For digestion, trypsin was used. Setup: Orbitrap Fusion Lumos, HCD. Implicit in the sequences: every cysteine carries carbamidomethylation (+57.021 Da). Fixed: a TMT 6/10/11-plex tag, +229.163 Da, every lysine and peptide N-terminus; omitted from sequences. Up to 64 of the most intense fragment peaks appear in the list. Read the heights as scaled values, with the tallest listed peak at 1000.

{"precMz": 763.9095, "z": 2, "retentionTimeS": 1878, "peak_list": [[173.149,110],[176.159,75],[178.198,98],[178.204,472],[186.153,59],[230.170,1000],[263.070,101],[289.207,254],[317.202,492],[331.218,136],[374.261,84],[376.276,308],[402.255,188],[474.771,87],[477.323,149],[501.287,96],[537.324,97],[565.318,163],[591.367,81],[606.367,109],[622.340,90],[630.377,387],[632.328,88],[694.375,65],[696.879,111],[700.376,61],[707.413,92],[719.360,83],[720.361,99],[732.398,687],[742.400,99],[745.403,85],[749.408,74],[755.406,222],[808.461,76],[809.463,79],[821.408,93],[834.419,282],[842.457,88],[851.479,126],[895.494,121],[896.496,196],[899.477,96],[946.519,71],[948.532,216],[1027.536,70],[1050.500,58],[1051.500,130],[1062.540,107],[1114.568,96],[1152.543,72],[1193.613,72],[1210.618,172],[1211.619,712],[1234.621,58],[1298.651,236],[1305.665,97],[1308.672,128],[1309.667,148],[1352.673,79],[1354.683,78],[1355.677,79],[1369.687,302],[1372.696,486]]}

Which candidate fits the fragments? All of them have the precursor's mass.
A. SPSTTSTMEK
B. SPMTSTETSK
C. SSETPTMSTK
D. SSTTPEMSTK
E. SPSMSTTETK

Best fit: E
Counting the matched b and y ions gives 4 for A, 4 for B, 5 for C, 5 for D and 12 for E.

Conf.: very strong, 99%
Identified fragments: {"cleaved tag": 230.170, "b(1)": 317.202, "y(1)": 376.276, "a(1)": 289.207, "y(9)": 1210.618, "y(2)": 477.323, "y(6)": 895.494, "y(3)": 606.367, "b(3)": 501.287, "y(4)": 707.413, "b(4)": 632.328, "b(5)": 719.360, "y(5)": 808.461, "b(8)": 1050.500}